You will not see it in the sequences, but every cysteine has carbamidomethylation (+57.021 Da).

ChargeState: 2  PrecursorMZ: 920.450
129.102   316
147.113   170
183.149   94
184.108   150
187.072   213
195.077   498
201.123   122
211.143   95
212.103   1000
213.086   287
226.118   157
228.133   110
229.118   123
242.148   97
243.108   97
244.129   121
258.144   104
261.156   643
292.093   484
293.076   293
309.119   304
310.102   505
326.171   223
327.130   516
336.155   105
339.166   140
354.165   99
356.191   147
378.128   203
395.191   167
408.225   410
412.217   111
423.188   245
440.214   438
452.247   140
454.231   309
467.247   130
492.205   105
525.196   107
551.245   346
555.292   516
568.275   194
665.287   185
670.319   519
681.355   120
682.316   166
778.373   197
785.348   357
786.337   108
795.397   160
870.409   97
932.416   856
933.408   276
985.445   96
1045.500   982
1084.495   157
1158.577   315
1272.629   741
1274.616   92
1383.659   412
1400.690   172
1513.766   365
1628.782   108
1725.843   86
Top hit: NPDLQNLLFDDFFNK
Certainty: confident, 99%
Could also be: none
Explained intensity: 82%
Fragment matches:
129.102   316 "y1-H2O"
147.113   170 "y1"
183.149   94 "unassigned"
184.108   150 "a2"
187.072   213 "unassigned"
195.077   498 "b2-NH3"
201.123   122 "int. DL-CO"
211.143   95 "unassigned"
212.103   1000 "b2"
213.086   287 "int. PD"
226.118   157 "unassigned"
228.133   110 "int. NL"
229.118   123 "int. DL"
242.148   97 "int. LQ"
243.108   97 "int. QN"
244.129   121 "y2-NH3"
258.144   104 "unassigned"
261.156   643 "y2"
292.093   484 "unassigned"
293.076   293 "unassigned"
309.119   304 "b3-H2O"
310.102   505 "b3-NH3"
326.171   223 "int. PDL"
327.130   516 "b3"
336.155   105 "unassigned"
339.166   140 "unassigned"
354.165   99 "unassigned"
356.191   147 "int. LQN"
378.128   203 "int. FDD"
395.191   167 "unassigned"
408.225   410 "y3"
412.217   111 "a4"
423.188   245 "b4-NH3"
440.214   438 "b4"
452.247   140 "unassigned"
454.231   309 "int. PDLQ"
467.247   130 "unassigned"
492.205   105 "unassigned"
525.196   107 "int. FDDF"
551.245   346 "b5-NH3"
555.292   516 "y4"
568.275   194 "b5"
665.287   185 "b6-NH3"
670.319   519 "y5"
681.355   120 "int. PDLQNL"
682.316   166 "b6"
778.373   197 "b7-NH3"
785.348   357 "y6"
786.337   108 "unassigned"
795.397   160 "b7"
870.409   97 "unassigned"
932.416   856 "y7"
933.408   276 "unassigned"
985.445   96 "unassigned"
1045.500   982 "y8"
1084.495   157 "unassigned"
1158.577   315 "y9"
1272.629   741 "y10"
1274.616   92 "unassigned"
1383.659   412 "y11-NH3"
1400.690   172 "y11"
1513.766   365 "y12"
1628.782   108 "y13"
1725.843   86 "y14"

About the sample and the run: The sample analysed here came from Verticillium dahliae JR2. Experimental condition: strain: JR2; material: mycelium; medium: simulated xylem medium; time: 2 days; extract: GFP pull-down eluate. The peptides come from proteins digested with trypsin. What were the spectra measured on? Q Exactive HF. These are deconvoluted peaks, so an ion of higher charge, the precursor included, can appear at its 1+ m/z.